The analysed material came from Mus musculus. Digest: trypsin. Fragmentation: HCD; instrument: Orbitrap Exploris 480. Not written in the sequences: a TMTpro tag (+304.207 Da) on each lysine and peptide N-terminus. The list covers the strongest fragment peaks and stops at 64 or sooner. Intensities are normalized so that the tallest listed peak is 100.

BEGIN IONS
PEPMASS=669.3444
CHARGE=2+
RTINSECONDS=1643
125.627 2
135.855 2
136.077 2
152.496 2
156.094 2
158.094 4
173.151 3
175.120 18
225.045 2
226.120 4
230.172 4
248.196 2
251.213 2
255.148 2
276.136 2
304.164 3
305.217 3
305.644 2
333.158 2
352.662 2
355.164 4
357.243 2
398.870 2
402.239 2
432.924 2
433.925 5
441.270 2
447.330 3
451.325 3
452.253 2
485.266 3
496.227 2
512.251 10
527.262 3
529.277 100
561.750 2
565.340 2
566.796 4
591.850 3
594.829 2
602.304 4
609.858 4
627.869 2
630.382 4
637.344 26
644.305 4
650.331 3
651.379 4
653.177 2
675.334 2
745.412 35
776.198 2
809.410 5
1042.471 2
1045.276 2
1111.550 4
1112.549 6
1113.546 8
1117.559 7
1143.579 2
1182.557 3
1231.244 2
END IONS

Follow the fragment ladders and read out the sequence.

For precursor m/z 669.3444 and charge 2+: neutral mass 1336.674 Da.

y series, C-terminal end first, starting from the mass of water plus a proton (19.018):
y1 175.120: +156.102 = R
y2 304.164: +129.044 = E
y4 529.277: +225.113 = maybe P + Q; order not shown
y5 644.305: +115.028 = D
Last y -> MH+ (whole peptide): 693.38 = a gap (residues unknown)

Starting from a proton (1.007), the b series reads from the N-terminus:
b1 452.253: +451.246 = M(+15.99) with the terminal +304.21
b2 565.340: +113.087 = L/I
b4 809.410: +244.070 = maybe D + E, or M(+15.99) + P; order not shown

b 565.340 plus y 644.305 differs from the neutral mass plus two protons by 129.04 = E

Reading, N- to C-terminus: M[+15.9949]LED[gap 225.113]ER (unresolved stretches are given as masses). Any L could be I.

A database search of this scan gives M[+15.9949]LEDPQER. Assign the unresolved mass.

Gap 225.113 -> PQ (225.111)
Total: 1336.662 Da calculated, 1336.674 Da from the precursor.

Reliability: high
Assignments: y1 = 175.120 | y2 = 304.164 | y4 = 529.277 | y5 = 644.305 | b1 = 452.253 | b2 = 565.340 | b4 = 809.410 | y1-NH3 = 158.094 | y4-NH3 = 512.251 | b3-CH4SO = 630.382 | b4-CH4SO = 745.412 | prec-CH4SO++ = 637.344 | internal PQ = 226.120 | internal PQE = 355.164 | whole tag = 305.217